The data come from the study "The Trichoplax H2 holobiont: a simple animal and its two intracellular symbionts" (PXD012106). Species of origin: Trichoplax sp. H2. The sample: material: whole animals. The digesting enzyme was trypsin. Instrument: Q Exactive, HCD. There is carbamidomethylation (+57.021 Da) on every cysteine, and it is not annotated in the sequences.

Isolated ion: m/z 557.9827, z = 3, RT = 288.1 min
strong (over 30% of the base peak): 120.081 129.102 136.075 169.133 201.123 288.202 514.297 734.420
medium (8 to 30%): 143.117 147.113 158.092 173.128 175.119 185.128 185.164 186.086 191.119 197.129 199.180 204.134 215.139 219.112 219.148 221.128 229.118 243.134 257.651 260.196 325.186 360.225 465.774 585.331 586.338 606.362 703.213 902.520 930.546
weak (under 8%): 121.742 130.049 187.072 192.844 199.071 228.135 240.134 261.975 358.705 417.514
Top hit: IEELSGIPVQFVGVGK
Confidence: high
Elemental formula: C77H126N18O23
Calculated mass: 1670.9243 Da
Mass error: +1.2 ppm
Bonds covered: 7 of 15
Measured neutral mass: 1670.926 Da
Ion assignments:
immonium F: 120.081
y1-H2O: 129.102
y7: 734.420
y9++: 465.774
a2: 215.139
y4: 360.225
y2: 204.134
y1: 147.113
y6: 606.362
b2: 243.134
y9: 930.546
int PVQ: 325.186